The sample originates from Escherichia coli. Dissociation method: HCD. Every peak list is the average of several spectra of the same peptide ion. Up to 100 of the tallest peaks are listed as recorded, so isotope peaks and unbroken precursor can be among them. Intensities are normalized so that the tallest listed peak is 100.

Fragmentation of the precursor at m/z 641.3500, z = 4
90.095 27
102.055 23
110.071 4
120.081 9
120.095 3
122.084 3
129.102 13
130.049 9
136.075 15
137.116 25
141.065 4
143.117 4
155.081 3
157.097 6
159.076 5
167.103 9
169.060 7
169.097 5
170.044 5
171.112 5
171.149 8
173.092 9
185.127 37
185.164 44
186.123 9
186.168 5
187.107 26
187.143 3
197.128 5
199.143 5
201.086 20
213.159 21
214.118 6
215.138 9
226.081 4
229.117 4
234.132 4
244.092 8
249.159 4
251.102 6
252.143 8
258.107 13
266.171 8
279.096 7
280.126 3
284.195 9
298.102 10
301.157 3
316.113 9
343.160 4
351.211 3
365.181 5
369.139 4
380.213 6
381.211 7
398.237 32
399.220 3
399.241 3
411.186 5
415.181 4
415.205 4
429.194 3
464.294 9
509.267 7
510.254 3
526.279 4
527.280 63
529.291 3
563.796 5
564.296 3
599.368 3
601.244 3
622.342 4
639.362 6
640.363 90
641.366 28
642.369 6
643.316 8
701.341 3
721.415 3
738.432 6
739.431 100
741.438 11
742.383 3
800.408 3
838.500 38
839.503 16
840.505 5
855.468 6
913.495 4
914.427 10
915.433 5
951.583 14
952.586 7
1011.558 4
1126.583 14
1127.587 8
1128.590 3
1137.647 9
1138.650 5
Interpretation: LVK[+8.0142]DYLDGVDVAEGELVVLENVR[+10.0083]
Probability: 99%
Explained intensity: 63%
From protein: Phosphoglycerate kinase (pgk, P0A799)
Location: 91-113
Species: Escherichia coli
Order taken from the database: L1-V2, K3-D4, Y5-D7, G8-V9, V11-E13, G14-E15, V18-L19
Ions assigned: 185.127 y1; 284.195 y2; 398.237 y3; 527.280 y4; 739.431 y6; 838.500 y7; 951.583 y8; 1137.647 y10; 213.159 b2; 464.294 b4; 855.468 b7; 1011.558 b9; 1126.583 b10; 563.796 b10²⁺; 381.211 y3-NH3; 509.267 y4-H2O; 510.254 y4-NH3; 721.415 y6-H2O; 185.164 a2; 129.102 int. GV-CO; 143.117 int. VA-CO; 157.097 int. GV; 171.112 int. VA; 171.149 int. VV-CO; 173.092 int. AE-CO; 186.123 int. NV-CO; 199.143 int. VV; 201.086 int. AE; 214.118 int. NV; 226.081 int. EN-H2O; 229.117 int. LD; 244.092 int. EN; 251.102 int. DY-CO; 252.143 int. K[+8.0142]D; 258.107 int. AEG; 279.096 int. DY; 298.102 int. EGE-H2O; 316.113 int. EGE; 343.160 int. ENV; 351.211 int. VK[+8.0142]D; 399.220 int. GELV; 415.181 int. DVAE; 415.205 int. K[+8.0142]DY; 429.194 int. EGEL; 102.055 imm. E; 136.075 imm. Y; 186.168 a2 iso1; 399.241 y3 iso1; 564.296 b10²⁺ iso1; 839.503 y7 iso1; 840.505 y7 iso2; 952.586 y8 iso1; 1127.587 b10 iso1; 1128.590 b10 iso2; 1138.650 y10 iso1